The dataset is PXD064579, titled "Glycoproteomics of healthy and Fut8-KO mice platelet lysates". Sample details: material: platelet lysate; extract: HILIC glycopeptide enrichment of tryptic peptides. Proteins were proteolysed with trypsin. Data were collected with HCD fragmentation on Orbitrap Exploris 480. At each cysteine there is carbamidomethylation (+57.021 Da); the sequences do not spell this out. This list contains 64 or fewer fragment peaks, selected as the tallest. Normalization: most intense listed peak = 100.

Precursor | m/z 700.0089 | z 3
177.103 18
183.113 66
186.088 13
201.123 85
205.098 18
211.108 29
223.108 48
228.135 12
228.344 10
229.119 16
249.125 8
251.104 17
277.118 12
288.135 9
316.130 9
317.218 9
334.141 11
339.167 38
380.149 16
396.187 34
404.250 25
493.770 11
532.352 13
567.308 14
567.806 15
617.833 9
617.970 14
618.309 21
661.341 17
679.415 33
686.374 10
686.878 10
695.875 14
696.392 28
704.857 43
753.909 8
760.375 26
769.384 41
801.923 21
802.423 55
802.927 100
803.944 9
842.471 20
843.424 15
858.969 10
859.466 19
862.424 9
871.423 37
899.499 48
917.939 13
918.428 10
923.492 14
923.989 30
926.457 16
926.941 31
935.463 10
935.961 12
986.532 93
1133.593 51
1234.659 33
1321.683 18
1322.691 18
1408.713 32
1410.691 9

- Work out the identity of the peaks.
  int(GF-CO) at 177.103 | int(QG) at 186.088 | a2 at 201.123 | int(GF) at 205.098 | b2-H2O at 211.108 | int(VQ) at 228.135 | b2 at 229.119 | int(TF) at 249.125 | int(FE) at 277.118 | int(GFE-H2O) at 316.130 | y3 at 317.218 | int(GFE) at 334.141 | b3-H2O at 339.167 | b4-H2O at 396.187 | y4 at 404.250 | y9++ at 493.770 | y5 at 532.352 | y10++ at 567.308 | y10++ isotope at 567.806 | y11++ at 617.833 | y12++ at 661.341 | y6 at 679.415 | y13++ at 704.857 | y14-H2O++ at 760.375 | y14++ at 769.384 | y7 at 842.471 | y16-H2O++ at 862.424 | y16++ at 871.423 | y8 at 899.499 | y17-H2O++ at 926.457 | y17-NH3++ at 926.941 | y17++ at 935.463 | y17++ isotope at 935.961 | y9 at 986.532 | y10 at 1133.593 | y11 at 1234.659 | y12 at 1321.683 | y12 isotope at 1322.691 | y13 at 1408.713

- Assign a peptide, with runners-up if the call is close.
  EVQGFESSTFSGYFKSGLK
Estimated probability: 99%
Alternative assignments: none

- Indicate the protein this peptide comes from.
  Gelsolin (Gsn, P13020), residues 146 to 164.

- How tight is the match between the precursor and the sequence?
  From the calculated m/z, 700.0091, an error of -0.3 ppm follows.

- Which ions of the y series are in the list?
  y3, y4, y5, y6, y7, y8, y9, y10, y11, y12, y13, y14, y16 and y17.